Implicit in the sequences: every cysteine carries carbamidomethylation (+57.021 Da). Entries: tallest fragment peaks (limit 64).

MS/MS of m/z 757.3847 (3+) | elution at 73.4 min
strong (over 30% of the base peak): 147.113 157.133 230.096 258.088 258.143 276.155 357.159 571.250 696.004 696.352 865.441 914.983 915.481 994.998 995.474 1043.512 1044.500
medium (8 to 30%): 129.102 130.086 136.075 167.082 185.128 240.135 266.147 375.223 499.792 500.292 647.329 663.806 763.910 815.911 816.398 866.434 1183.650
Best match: ALPCVVDVRDEQQINSAVEK
P(correct): 90%
Formula: C95H160N28O34S; Monoisotopic mass: 2269.1372 Da; Share of listed intensity explained: 50%; Backbone bonds with an ion: 9 of 19; Protein match: Hydroxysteroid dehydrogenase-like protein 2 (Hsdl2, Q4V8F9); Location: 68-87
Peak identities:
y1-H2O	129.102
y1-NH3	130.086
y1	147.113
a2	157.133
b2	185.128
y2-H2O	258.143
y2	276.155
PCV internal	357.159
y3	375.223
y6	647.329
y14^2	815.911
y15^2	865.441
y16^2	914.983
y16^2+i	915.481
y17^2	994.998
y18^2	1043.512

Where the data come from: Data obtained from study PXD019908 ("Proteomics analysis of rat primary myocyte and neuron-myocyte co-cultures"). The biological source of the sample is Rattus norvegicus. Digested with trypsin. MS/MS acquired on Q Exactive.